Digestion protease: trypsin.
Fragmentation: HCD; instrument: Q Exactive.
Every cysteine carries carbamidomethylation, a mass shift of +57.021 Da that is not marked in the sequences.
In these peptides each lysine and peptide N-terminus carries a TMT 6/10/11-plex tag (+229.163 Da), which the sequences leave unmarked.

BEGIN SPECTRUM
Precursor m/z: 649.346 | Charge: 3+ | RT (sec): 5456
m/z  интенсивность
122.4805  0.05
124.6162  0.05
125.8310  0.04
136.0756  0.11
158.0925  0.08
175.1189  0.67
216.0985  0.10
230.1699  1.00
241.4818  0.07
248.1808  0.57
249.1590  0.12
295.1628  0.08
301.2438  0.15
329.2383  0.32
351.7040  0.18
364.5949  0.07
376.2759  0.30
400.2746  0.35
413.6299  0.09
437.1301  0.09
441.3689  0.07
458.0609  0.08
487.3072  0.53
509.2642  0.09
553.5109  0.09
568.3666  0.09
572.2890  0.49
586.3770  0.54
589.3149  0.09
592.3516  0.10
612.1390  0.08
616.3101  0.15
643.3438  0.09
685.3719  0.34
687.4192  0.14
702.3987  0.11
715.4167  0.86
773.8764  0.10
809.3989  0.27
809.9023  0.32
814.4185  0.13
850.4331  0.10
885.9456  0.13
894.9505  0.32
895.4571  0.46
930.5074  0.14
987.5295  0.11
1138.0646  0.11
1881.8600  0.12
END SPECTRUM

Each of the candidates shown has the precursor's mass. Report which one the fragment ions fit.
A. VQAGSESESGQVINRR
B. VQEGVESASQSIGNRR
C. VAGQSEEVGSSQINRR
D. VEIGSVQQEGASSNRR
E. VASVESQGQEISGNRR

Option E.

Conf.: 99%
Peak labels: whole tag at 230.1699; b5+ at 715.4167; y1+ at 175.1189; b4+ at 586.3770; b3+ at 487.3072; y5-NH3+ at 572.2890; b2+ at 400.2746; y6-NH3+ at 685.3719; y15++ M+1 at 809.9023; b1+ at 329.2383; y15++ at 809.3989; y6++ at 351.7040; a1+ at 301.2438; y11++ at 616.3101; b7+ at 930.5074; a5+ at 687.4192; y7-NH3+ at 814.4185; b8+ at 987.5295; y6+ at 702.3987; y14++ at 773.8764; SQ internal at 216.0985; y5+ at 589.3149; parent-H2O+++ at 643.3438; b4-H2O+ at 568.3666; y5++ at 295.1628; y1-NH3+ at 158.0925